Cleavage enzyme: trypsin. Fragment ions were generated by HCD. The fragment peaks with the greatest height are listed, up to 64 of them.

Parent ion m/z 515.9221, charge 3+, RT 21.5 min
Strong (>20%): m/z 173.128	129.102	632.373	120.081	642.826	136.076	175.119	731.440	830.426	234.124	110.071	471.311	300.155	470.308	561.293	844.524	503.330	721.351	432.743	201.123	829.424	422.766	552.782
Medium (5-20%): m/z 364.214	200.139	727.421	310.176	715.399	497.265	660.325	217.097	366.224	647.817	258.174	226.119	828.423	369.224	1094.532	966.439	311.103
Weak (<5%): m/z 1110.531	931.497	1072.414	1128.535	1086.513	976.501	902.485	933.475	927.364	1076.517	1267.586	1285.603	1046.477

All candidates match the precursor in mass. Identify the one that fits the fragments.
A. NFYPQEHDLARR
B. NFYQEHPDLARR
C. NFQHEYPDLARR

The peptide is NFYQEHPDLARR (B). b and y ions matched: 4 for A, 8 for B and 5 for C.

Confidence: 99%
Fragment assignments:
110.071	Imm-H
120.081	Imm-F
136.076	Imm-Y
175.119	y1
234.124	a2
258.174	y4++
300.155	DLA internal
364.214	y6++
432.743	y7++
497.265	y8++
552.782	y9-NH3++
561.293	y9++
642.826	y10++
727.421	y6
976.501	y8-NH3